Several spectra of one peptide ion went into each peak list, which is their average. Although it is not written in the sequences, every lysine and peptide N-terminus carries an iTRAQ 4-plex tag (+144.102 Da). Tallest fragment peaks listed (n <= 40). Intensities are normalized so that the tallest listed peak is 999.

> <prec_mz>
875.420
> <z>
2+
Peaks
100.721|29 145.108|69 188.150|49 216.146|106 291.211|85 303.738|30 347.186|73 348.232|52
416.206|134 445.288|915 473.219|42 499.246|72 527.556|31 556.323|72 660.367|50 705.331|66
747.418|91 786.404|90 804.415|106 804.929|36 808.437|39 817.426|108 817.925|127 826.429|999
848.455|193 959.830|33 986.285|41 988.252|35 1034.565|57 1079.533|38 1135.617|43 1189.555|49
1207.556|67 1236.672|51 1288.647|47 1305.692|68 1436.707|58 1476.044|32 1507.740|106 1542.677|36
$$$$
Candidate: AMS[Phospho]TTSVTSSQPGK (98%)
PTMs: phosphorylation on S3
Calculated mass: 1748.8260 Da
Share of listed intensity explained: 78%
Backbone bonds with an ion: 11 of 13
From protein: Drebrin-like protein (Dbnl, Q62418)
Species: Mus musculus
Stretches of unproven order: S6-V7, S10-Q11
Fragment matches: tag ion 145.108; a(1) 188.150; b(1) 216.146; y(1) 291.211; b(2) 347.186; y(2) 348.232; b(3)-H3PO4 416.206; y(3) 445.288; y(4)-NH3 556.323; y(5) 660.367; b(6)-H3PO4 705.331; y(6) 747.418; b(7)-H3PO4 804.415; p-H3PO4++ 826.429; y(7) 848.455; y(9) 1034.565; b(10)-H3PO4 1079.533; y(10) 1135.617; b(11)-H3PO4 1207.556; y(11) 1236.672; y(12)-H3PO4 1305.692; y(13)-H3PO4 1436.707

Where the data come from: The material is from Mus musculus. The fragmentation method was HCD.